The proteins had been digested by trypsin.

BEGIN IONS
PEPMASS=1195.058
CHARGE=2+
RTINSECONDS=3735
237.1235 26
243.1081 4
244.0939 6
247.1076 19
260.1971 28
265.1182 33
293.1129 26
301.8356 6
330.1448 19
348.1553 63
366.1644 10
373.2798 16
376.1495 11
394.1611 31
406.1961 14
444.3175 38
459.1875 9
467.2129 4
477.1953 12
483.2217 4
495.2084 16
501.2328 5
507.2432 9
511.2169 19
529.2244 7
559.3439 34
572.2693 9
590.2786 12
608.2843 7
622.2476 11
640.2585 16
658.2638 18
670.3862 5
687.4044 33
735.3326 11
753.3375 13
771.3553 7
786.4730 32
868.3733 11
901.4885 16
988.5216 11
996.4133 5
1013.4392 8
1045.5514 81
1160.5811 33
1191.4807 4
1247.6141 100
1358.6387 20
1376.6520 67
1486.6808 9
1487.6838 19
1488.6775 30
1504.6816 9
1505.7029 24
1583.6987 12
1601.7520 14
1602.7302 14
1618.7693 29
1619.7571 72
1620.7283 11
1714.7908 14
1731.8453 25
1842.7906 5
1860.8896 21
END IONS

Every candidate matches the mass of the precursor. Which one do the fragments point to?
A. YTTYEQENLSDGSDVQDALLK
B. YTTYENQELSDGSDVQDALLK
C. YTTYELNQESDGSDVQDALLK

Choice C (YTTYELNQESDGSDVQDALLK). For the b and y ions, the match counts are 17 for A, 17 for B and 20 for C.

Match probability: 99%
Annotated peaks: a2 = 237.1235; internal-NQ = 243.1081; internal-QD = 244.0939; b2-H2O = 247.1076; y2 = 260.1971; b2 = 265.1182; internal-YE = 293.1129; b3-H2O = 348.1553; b3 = 366.1644; y3 = 373.2798; internal-TYE-H2O = 376.1495; internal-TYE = 394.1611; internal-YEL = 406.1961; y4 = 444.3175; internal-TTYE = 495.2084; a4 = 501.2328; internal-TYEL = 507.2432; b4-H2O = 511.2169; b4 = 529.2244; y5 = 559.3439; b5-H2O = 640.2585; b5 = 658.2638; y6-NH3 = 670.3862; y6 = 687.4044; b6-H2O = 753.3375; b6 = 771.3553; y7 = 786.4730; b7-NH3 = 868.3733; y8 = 901.4885; y9 = 988.5216; y10 = 1045.5514; y11 = 1160.5811; y12 = 1247.6141; y13-H2O = 1358.6387; y13 = 1376.6520; y14-H2O = 1486.6808; y14-NH3 = 1487.6838; y14-NH3+i = 1488.6775; y15-NH3 = 1601.7520; y15 = 1618.7693; y16-NH3 = 1714.7908; y16 = 1731.8453; y17 = 1860.8896